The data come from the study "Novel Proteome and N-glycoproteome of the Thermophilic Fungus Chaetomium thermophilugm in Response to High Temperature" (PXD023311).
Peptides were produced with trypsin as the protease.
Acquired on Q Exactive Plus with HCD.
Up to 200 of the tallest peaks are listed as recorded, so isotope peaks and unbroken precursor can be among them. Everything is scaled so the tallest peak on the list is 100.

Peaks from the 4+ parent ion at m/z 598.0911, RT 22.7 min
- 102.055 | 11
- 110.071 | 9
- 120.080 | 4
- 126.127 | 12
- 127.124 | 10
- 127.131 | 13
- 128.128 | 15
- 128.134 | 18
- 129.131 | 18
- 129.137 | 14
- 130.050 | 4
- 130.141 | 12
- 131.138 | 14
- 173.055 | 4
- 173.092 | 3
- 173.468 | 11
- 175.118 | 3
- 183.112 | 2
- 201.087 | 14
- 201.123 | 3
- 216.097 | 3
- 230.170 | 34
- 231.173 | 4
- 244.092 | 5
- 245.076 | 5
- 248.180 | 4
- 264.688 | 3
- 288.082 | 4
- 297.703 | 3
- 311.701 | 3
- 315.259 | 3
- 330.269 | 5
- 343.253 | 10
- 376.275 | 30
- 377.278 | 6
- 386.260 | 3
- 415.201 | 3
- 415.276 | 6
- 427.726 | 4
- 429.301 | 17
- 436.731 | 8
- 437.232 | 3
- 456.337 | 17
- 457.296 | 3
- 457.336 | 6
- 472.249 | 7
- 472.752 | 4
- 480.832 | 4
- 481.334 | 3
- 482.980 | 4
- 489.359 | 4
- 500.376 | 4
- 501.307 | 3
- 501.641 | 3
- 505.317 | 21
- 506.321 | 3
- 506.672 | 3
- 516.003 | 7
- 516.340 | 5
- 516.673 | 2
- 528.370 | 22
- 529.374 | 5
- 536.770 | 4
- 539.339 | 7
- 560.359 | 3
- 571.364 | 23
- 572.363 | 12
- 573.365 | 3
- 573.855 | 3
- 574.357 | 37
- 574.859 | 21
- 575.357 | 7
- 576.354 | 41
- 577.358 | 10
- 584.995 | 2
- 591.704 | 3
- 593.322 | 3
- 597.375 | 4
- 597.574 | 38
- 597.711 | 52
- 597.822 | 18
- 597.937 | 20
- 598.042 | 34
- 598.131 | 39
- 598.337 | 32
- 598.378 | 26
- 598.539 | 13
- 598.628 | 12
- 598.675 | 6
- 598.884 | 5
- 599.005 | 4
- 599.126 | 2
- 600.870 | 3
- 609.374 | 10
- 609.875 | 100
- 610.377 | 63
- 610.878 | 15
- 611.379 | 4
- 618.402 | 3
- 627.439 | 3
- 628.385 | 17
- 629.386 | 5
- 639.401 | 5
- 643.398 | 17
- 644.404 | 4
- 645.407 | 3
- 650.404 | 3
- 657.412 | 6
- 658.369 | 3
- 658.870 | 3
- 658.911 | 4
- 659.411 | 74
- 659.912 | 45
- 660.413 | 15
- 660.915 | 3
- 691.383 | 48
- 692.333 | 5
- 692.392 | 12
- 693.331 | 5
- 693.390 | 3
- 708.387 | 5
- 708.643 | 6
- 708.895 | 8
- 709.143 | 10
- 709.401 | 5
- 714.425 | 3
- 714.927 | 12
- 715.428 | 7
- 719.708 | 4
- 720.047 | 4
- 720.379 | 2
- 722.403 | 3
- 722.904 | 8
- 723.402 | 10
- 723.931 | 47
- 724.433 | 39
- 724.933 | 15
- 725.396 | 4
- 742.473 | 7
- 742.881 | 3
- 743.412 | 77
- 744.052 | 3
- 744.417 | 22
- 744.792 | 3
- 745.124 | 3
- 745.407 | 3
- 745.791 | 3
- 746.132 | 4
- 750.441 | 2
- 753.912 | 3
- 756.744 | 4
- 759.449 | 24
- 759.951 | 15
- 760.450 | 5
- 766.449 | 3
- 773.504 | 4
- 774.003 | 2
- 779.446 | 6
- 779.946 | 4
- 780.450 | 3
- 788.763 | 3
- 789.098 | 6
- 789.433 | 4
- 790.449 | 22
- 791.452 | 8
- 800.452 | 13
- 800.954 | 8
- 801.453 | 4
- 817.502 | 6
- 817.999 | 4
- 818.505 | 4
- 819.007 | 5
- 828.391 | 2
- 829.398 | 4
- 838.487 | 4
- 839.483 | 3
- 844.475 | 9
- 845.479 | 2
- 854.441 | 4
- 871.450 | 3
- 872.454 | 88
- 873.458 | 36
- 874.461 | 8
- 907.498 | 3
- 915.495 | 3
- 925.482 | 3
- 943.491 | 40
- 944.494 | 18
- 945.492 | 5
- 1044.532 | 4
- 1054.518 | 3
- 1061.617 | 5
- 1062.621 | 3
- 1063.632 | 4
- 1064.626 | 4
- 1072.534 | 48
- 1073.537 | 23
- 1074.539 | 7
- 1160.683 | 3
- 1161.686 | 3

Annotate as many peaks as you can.
376.275	y1 +K[TMT6plex]
505.317	y2 +E
576.354	y3 +A
691.383	y4 +D
790.449	y5 +V
574.357	y6^2 +K[TMT6plex]
609.875	y7^2 +A
659.411	y8^2 +V
723.931	y9^2 +E
759.449	y10^2 +A
343.253	b1 +[TMT6plex]-I
456.337	b2 +I
571.364	b3 +D
628.385	b4 +G
743.412	b5 +D
872.454	b6 +E
943.491	b7 +A
1072.534	b8 +E
800.452	b11^2 +VAK[TMT6plex]
907.498	b13^2 +VD
600.870	y7-18^2
650.404	y8-18^2
714.927	y9-18^2
750.441	y10-18^2
725.396	b5-18
854.441	b6-18
925.482	b7-18
1054.518	b8-18
315.259	a1
915.495	a7
1044.532	a8
173.055	DG internal
173.092	EA-28 internal
201.087	EA internal
245.076	DE internal
288.082	DGD internal
429.301	AK[TMT6plex] internal
457.336	K[TMT6plex]V internal
528.370	VAK[TMT6plex] internal
572.363	K[TMT6plex]VD internal
627.439	VAK[TMT6plex]V internal
643.398	AK[TMT6plex]VD internal
657.412	EVAK[TMT6plex] internal
102.055	E immonium
230.170	whole tag
126.127	reporter
127.124	reporter
127.131	reporter
128.128	reporter
128.134	reporter
129.131	reporter
129.137	reporter
130.141	reporter
131.138	reporter
231.173	whole tag 13C
377.278	y1 13C
506.321	y2 13C
529.374	VAK[TMT6plex] internal 13C
573.365	K[TMT6plex]VD internal 13C
574.859	y6^2 13C
575.357	y6^2 13C2
577.358	y3 13C
610.377	y7^2 13C
610.878	y7^2 13C2
611.379	y7^2 13C3
629.386	b4 13C
644.404	AK[TMT6plex]VD internal 13C
645.407	AK[TMT6plex]VD internal 13C2
659.912	y8^2 13C
660.413	y8^2 13C2
660.915	y8^2 13C3
692.392	y4 13C
693.390	y4 13C2
715.428	y9-18^2 13C
724.433	y9^2 13C
724.933	y9^2 13C2
744.417	b5 13C
759.951	y10^2 13C
760.450	y10^2 13C2
791.452	y5 13C
800.954	b11^2 13C
801.453	b11^2 13C2
873.458	b6 13C
874.461	b6 13C2
944.494	b7 13C
945.492	b7 13C2
1073.537	b8 13C
1074.539	b8 13C2

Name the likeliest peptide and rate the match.
[TMT6plex]-IIDGDEAEVAK[TMT6plex]VDAEK[TMT6plex]
Confidence in the match: 99%

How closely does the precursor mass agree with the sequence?
Calculation gives m/z 598.0912, hence an error of -0.2 ppm.

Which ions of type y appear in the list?
y1, y2, y3, y4, y5, y6, y7, y8, y9 and y10.

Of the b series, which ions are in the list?
b1, b2, b3, b4, b5, b6, b7, b8, b11 and b13.